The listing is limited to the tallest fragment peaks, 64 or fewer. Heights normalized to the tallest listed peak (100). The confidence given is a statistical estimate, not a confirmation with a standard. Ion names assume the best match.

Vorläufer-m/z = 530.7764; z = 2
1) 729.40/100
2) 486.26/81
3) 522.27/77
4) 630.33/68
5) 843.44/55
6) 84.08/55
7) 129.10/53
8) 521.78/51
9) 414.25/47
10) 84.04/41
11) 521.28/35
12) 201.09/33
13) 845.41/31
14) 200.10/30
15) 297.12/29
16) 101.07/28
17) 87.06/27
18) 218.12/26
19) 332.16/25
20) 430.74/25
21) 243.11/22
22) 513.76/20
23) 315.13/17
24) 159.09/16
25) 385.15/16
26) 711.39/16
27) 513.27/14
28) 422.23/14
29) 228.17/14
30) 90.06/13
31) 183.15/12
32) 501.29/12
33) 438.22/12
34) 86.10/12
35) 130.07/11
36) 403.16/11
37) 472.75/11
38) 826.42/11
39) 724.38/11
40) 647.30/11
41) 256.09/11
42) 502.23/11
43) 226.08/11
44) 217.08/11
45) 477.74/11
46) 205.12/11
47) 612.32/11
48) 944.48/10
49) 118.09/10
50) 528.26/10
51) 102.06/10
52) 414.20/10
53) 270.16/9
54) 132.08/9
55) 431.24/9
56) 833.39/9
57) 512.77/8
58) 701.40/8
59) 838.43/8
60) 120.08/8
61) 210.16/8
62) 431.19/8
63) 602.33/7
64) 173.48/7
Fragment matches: 90.06: y1 +A, 218.12: y2 +Q, 332.16: y3 +N, 647.30: y6 +SEV, 833.39: y7 +W, 228.17: b2 +KV, 414.25: b3 +W, 501.29: b4 +S, 630.33: b5 +E, 729.40: b6 +V, 843.44: b7 +N, 422.23: b7++, 486.26: b8++ +Q, 200.10: y2-H2O, 201.09: y2-NH3, 315.13: y3-NH3, 414.20: y4-NH3, 210.16: b2-H2O, 612.32: b5-H2O, 711.39: b6-H2O, 826.42: b7-NH3, 477.74: b8-NH3++, 602.33: a5, 701.40: a6, 522.27: prec-NH3++, 217.08: internal SE, 243.11: internal NQ, 385.15: internal WSE-H2O, 403.16: internal WSE, 502.23: internal VWSE, 84.04: imm E-H2O, 84.08: imm K-NH3, 87.06: imm N, 101.07: imm Q, 102.06: imm E, 159.09: imm W
Candidate: KVWSEVNQA (99%)
Calculated mass: 1059.5349 Da | Precursor mass error: +3.1 ppm | Matched intensity: 68% | Cleavages seen: 7 of 8 | Protein match: Glucose-induced degradation protein 8 homolog (GID8, Q9NWU2) | Organism: Homo sapiens | Order not shown by the fragments: K1-V2

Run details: organism=Homo sapiens. Experimental condition: run type: fraction series; strain: SK-N-MC expressing HLA-A*02:01; material: cells; health: Ewing sarcoma; treatment: interferon gamma; dose: 100 IU/mL; time: 24 h; extract: HLA class I peptides (bb7.2 immunoprecipitation); fraction: 2. Protease digestion: not performed. Fragmentation was carried out by HCD, with Orbitrap Fusion as the instrument.